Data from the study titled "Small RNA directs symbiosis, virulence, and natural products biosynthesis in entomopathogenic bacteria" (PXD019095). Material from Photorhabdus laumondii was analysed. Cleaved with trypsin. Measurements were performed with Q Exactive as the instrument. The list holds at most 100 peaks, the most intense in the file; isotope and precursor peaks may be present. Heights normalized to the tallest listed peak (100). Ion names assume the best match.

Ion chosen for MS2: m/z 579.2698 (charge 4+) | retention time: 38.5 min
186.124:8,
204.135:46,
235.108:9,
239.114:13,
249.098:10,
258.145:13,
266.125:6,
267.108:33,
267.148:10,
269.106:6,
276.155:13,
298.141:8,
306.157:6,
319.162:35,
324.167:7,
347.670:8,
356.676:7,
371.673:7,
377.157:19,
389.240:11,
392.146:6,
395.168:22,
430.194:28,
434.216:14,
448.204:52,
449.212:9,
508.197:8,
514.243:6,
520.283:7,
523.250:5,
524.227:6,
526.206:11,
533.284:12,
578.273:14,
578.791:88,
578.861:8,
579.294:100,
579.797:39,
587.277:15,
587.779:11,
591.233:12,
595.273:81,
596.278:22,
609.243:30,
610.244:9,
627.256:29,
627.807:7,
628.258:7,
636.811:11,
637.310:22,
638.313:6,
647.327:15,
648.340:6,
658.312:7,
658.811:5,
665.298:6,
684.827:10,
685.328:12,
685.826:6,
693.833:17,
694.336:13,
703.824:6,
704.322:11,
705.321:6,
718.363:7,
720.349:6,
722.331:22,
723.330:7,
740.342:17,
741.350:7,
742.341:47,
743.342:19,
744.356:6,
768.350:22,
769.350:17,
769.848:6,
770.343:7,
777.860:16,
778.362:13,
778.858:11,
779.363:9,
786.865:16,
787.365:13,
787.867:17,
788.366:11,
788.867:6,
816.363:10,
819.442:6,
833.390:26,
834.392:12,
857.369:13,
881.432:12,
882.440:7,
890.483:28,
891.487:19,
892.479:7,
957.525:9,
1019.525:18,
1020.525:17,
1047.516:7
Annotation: 204.135 = y2; 319.162 = y3; 448.204 = y4; 595.273 = y5; 298.141 = y5²⁺; 742.341 = y6; 371.673 = y6²⁺; 857.369 = y7; 703.824 = y12²⁺; 787.867 = y14²⁺; 395.168 = b3; 526.206 = b4; 627.256 = b5; 740.342 = b6; 523.250 = b9²⁺; 587.277 = b10²⁺; 636.811 = b11²⁺; 693.833 = b12²⁺; 786.865 = b14²⁺; 704.322 = b18³⁺; 186.124 = y2-H2O; 430.194 = y4-H2O; 377.157 = b3-H2O; 508.197 = b4-H2O; 609.243 = b5-H2O; 722.331 = b6-H2O; 514.243 = b9-H2O²⁺; 627.807 = b11-H2O²⁺; 684.827 = b12-H2O²⁺; 720.349 = b13-H2O²⁺; 777.860 = b14-H2O²⁺; 266.125 = int(QH); 269.106 = int(HM); 306.157 = int(PAH); 392.146 = int(FED); 434.216 = int(PAHQ); 533.284 = int(PAHQV); 647.327 = int(PAHQVN); 449.212 = y4 M+1; 587.779 = b10²⁺ M+1; 596.278 = y5 M+1; 610.244 = b5-H2O M+1; 628.258 = b5 M+1; 648.340 = int(PAHQVN) M+1; 685.328 = b12-H2O²⁺ M+1; 685.826 = b12-H2O²⁺ M+2; 694.336 = b12²⁺ M+1; 723.330 = b6-H2O M+1; 741.350 = b6 M+1; 743.342 = y6 M+1; 744.356 = y6 M+2; 778.362 = b14-H2O²⁺ M+1; 778.858 = b14-H2O²⁺ M+2; 779.363 = b14-H2O²⁺ M+3; 787.365 = b14²⁺ M+1; 788.366 = y14²⁺ M+1; 788.867 = y14²⁺ M+2
Matches:
1. EQHMTIPAHQVNADFFEDGK (prob. 0.98)
Molecular formula: C101H148N28O33S | Precursor mass error: +0.7 ppm | Explained intensity: 56% | Bond coverage: 15 of 19 | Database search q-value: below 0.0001 | Source protein: Glutamine synthetase (GPY51_07720, A0A6L9JLZ0) | Location: 29-48 | Taxon: Photorhabdus laumondii | Neutral mass: 2313.050 Da | Stretches of unproven order: E1-H3, P7-A8, G19-K20
Apparently also in the isolation window: HEAWLMLEK (2+, m/z 578.79): 267.108 = b2; 276.155 = y2; 389.240 = y3; 520.283 = y4; 524.227 = b4; 637.310 = b5; 768.350 = b6; 819.442 = y6; 881.432 = b7; 890.483 = y7; 1019.525 = y8